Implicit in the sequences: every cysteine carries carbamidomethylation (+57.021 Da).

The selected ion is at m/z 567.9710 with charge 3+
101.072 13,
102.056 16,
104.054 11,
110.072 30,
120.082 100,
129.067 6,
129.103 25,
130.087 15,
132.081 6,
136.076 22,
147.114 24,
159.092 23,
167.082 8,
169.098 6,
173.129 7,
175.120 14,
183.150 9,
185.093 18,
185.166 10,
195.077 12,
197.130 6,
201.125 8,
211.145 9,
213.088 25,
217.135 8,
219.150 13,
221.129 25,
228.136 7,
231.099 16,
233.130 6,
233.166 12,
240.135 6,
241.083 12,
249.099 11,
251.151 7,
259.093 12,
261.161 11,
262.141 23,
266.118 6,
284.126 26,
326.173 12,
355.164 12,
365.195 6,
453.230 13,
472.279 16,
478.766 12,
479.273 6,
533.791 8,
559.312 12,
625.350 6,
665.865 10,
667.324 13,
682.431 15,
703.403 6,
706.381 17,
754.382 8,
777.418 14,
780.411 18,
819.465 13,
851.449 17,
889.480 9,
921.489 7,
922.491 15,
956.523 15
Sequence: EEIFVQHLFSPIDK
Est. probability: 99%
Mods: none | Error: +8.1 ppm | Cleavages seen: 9 of 13 | Source protein: Mtf2-like C-terminal domain-containing protein (CAALFM_C108630WA, A0A1D8PEF5) | Position in protein: 254-267 | Species: Candida albicans
Assigned peaks:
101.072 13 = Q immonium,
102.056 16 = a1,
104.054 11 = unknown,
110.072 30 = H immonium,
120.082 100 = F immonium,
129.067 6 = unknown,
129.103 25 = y1-H2O,
130.087 15 = y1-NH3,
132.081 6 = unknown,
136.076 22 = unknown,
147.114 24 = y1,
159.092 23 = unknown,
167.082 8 = unknown,
169.098 6 = unknown,
173.129 7 = unknown,
175.120 14 = unknown,
183.150 9 = unknown,
185.093 18 = unknown,
185.166 10 = unknown,
195.077 12 = unknown,
197.130 6 = unknown,
201.125 8 = unknown,
211.145 9 = unknown,
213.088 25 = unknown,
217.135 8 = unknown,
219.150 13 = unknown,
221.129 25 = unknown,
228.136 7 = unknown,
231.099 16 = a2,
233.130 6 = unknown,
233.166 12 = unknown,
240.135 6 = unknown,
241.083 12 = b2-H2O,
249.099 11 = unknown,
251.151 7 = unknown,
259.093 12 = b2,
261.161 11 = unknown,
262.141 23 = y2,
266.118 6 = unknown,
284.126 26 = unknown,
326.173 12 = PID internal,
355.164 12 = unknown,
365.195 6 = VQH internal,
453.230 13 = unknown,
472.279 16 = y4,
478.766 12 = y8^2,
479.273 6 = unknown,
533.791 8 = y9-H2O^2,
559.312 12 = y5,
625.350 6 = unknown,
665.865 10 = y11^2,
667.324 13 = unknown,
682.431 15 = unknown,
703.403 6 = unknown,
706.381 17 = y6,
754.382 8 = unknown,
777.418 14 = unknown,
780.411 18 = unknown,
819.465 13 = y7,
851.449 17 = parent^2,
889.480 9 = unknown,
921.489 7 = unknown,
922.491 15 = unknown,
956.523 15 = y8

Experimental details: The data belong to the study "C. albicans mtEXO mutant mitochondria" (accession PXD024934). Material from Candida albicans was analysed. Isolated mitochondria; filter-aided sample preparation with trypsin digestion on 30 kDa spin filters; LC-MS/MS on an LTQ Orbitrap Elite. Experimental condition: material: isolated mitochondria; extract: FASP trypsin digest. For digestion, trypsin was used. Which instrument and fragmentation? LTQ Orbitrap Elite and HCD.